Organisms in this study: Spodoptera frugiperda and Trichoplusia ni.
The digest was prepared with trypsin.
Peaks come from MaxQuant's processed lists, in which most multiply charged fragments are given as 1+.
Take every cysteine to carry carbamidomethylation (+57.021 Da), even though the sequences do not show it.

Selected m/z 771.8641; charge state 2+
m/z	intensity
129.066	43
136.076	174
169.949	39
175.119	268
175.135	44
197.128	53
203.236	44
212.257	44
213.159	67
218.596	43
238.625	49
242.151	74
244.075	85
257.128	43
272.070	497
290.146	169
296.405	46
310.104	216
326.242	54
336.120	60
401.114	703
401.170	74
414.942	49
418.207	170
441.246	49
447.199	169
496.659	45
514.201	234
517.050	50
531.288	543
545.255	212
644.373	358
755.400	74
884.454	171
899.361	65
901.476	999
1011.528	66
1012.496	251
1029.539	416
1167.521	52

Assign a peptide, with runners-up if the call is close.
[Gln->pyro-Glu]-QCELQQEILQDR
Estimated probability: 99%
Runners-up: none

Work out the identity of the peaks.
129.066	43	none
136.076	174	none
169.949	39	none
175.119	268	y1
175.135	44	none
197.128	53	none
203.236	44	none
212.257	44	none
213.159	67	none
218.596	43	none
238.625	49	none
242.151	74	internal LQ
244.075	85	a2
257.128	43	none
272.070	497	b2
290.146	169	y2
296.405	46	none
310.104	216	none
326.242	54	none
336.120	60	none
401.114	703	b3
401.170	74	y3-NH3
414.942	49	none
418.207	170	y3
441.246	49	none
447.199	169	none
496.659	45	none
514.201	234	b4
517.050	50	none
531.288	543	y4
545.255	212	none
644.373	358	y5
755.400	74	y6-H2O
884.454	171	y7-NH3
899.361	65	b7
901.476	999	y7
1011.528	66	y8-H2O
1012.496	251	y8-NH3
1029.539	416	y8
1167.521	52	none

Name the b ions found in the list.
b2, b3, b4 and b7.